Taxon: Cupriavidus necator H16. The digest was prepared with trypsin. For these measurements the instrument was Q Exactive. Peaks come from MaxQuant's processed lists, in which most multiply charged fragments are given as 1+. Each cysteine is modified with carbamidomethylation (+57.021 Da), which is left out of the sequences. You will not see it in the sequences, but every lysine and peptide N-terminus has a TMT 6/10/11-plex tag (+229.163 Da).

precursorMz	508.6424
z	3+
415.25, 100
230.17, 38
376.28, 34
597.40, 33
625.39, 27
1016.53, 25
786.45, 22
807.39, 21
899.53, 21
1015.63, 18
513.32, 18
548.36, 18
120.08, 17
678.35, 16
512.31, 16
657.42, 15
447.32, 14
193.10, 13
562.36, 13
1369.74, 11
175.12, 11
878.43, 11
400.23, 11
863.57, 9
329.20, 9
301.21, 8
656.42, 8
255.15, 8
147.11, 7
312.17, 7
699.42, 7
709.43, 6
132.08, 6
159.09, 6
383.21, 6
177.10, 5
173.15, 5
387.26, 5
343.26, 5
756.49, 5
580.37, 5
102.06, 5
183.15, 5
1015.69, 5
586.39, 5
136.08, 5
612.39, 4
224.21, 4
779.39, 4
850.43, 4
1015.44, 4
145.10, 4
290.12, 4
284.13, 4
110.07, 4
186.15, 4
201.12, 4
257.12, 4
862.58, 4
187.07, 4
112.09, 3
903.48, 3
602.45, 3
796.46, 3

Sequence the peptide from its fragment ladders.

The precursor appears at m/z 508.6424 with charge 3+; its neutral mass is 1522.905 Da.

y ions: C-terminus first, starting mass water plus a proton (19.018):
y1 175.12: +156.10 = R
y3 329.20: +154.08 = a gap, perhaps G + P
y4 400.23: +71.03 = A
y5 513.32: +113.09 = L/I
y6 612.39: +99.07 = V
y7 699.42: +87.03 = S
y8 786.45: +87.03 = S
y9 899.53: +113.08 = L/I
From the last y ion up to MH+: 624.38 = an unassigned stretch

b series, N-terminal end first, starting from the mass of a proton (1.007):
b1 301.21: +300.20 = A with the terminal +229.16
b2 415.25: +114.04 = N
b3 512.31: +97.06 = P
b4 625.39: +113.08 = L/I

That gives ANPLLSSVLA<gap 154.08>R; these steps do not settle the rest. Each L may be isoleucine.

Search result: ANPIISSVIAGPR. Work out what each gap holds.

The gap of 154.08 is GP, calculated 154.074.
Whole peptide: calculated 1522.903 Da, measured 1522.905.

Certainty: 99%
Peak assignments: 415.25 b(2); 230.17 whole tag; 597.40 a(4); 625.39 b(4); 786.45 y(8); 899.53 y(9); 513.32 y(5); 512.31 b(3); 175.12 y(1); 400.23 y(4); 329.20 y(3); 301.21 b(1); 255.15 y(2)-NH3; 312.17 y(3)-NH3; 699.42 y(7); 383.21 y(4)-NH3; 387.26 a(2); 612.39 y(6); 112.09 immonium R-NH3